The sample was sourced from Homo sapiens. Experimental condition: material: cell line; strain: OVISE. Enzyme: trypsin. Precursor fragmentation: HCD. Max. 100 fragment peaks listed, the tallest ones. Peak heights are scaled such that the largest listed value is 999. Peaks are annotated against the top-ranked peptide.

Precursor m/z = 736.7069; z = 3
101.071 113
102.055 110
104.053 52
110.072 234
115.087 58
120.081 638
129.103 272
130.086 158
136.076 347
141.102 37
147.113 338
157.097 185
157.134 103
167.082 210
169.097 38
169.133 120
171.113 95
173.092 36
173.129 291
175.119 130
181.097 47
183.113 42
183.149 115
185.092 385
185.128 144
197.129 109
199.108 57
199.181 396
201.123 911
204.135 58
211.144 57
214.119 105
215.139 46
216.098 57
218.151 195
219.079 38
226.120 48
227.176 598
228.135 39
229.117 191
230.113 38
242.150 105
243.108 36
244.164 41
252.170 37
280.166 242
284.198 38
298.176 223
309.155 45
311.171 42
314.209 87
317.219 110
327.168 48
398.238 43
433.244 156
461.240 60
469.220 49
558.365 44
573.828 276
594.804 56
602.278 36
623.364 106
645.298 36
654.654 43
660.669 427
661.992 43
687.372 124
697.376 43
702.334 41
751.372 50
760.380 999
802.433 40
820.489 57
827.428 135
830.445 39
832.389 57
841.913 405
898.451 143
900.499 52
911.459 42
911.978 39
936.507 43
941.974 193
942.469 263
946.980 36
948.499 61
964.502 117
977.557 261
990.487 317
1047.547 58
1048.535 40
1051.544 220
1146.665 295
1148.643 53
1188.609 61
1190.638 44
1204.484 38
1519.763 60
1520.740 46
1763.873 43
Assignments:
imm. H	110.072
imm. F	120.081
y_1-H2O	129.103
y_1-NH3	130.086
imm. Y	136.076
y_1	147.113
internal-PS-CO	157.097
internal-PS-H2O	167.082
internal-VA	171.113
internal-LP-CO	183.149
internal-PS	185.092
a_2	201.123
internal-LP	211.144
internal-NV	214.119
y_2	218.151
b_2	229.117
a_3	298.176
y_3	317.219
internal-PSLY	461.240
internal-PSFH	469.220
y_11(2+)	594.804
y_18(3+)	660.669
y_14-H2O(2+)	751.372
y_14(2+)	760.380
y_15(2+)	841.913
y_16(2+)	898.451
y_17(2+)	941.974
y_17(2+) iso1	942.469
y_9	964.502
y_18(2+)	990.487
y_10	1051.544
y_11	1188.609
y_14	1519.763
Rank 1: DLPSLYPSFHSASDIFNVAK
Match confidence: 99%
Mods: none; Chemical formula: C102H150N24O31; Precursor error: +4.1 ppm; Intensity explained: 58%; Source protein: N-acetylglucosamine-1-phosphotransferase subunits alpha/beta (GNPTAB, Q3T906); Location: 153-172; Residues whose order the peaks leave open: D1-L2, P7-F9, A12-N17